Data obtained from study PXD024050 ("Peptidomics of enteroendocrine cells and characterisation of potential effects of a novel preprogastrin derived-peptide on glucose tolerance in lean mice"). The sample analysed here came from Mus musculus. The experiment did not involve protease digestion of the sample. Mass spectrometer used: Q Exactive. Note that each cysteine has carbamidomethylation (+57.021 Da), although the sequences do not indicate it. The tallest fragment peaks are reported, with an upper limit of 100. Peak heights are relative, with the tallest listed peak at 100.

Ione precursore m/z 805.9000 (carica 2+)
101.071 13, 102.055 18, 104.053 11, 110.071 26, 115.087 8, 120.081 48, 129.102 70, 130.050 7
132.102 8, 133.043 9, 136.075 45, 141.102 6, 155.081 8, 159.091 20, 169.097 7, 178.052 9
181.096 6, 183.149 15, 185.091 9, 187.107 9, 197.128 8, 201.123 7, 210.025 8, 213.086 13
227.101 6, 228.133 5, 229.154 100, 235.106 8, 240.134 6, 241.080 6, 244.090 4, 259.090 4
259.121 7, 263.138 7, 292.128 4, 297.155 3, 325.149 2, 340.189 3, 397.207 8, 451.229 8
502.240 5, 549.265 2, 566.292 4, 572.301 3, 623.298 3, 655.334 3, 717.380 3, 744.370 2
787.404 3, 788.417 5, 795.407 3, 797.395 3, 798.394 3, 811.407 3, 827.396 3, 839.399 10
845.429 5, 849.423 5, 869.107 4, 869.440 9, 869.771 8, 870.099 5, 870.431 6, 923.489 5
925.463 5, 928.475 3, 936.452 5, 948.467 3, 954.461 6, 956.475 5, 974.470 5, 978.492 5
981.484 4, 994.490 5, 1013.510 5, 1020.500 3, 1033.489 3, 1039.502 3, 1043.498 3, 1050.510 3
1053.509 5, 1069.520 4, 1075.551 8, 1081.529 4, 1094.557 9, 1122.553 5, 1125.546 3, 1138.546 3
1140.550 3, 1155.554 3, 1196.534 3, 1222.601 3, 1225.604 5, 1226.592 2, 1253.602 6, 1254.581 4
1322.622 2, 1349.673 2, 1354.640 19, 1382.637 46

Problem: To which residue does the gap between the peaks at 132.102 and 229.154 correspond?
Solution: Observed 97.052, residue mass 97.053, matched to proline (P).

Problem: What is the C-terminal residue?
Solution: L/I, that is, leucine or isoleucine.

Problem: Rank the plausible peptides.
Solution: VSDSFFRPSVMEPI
Match confidence: 99%

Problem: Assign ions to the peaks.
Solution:
132.10 y1
229.15 y2
1075.55 y9
655.33 y11++
187.11 b2
839.40 b7
936.45 b8
1122.55 b10
1253.60 b11
1382.64 b12
340.19 y3-H2O
169.10 b2-H2O
811.41 a7
1094.56 a10
1225.60 a11
1354.64 a12
102.06 Imm-E
104.05 Imm-M
120.08 Imm-F

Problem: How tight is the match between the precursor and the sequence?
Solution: That is an error of +2.7 ppm, since the calculated m/z is 805.8978.

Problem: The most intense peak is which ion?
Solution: The identity of the m/z 229.154 peak is y2: the last 2 residues (PI), charge 1+.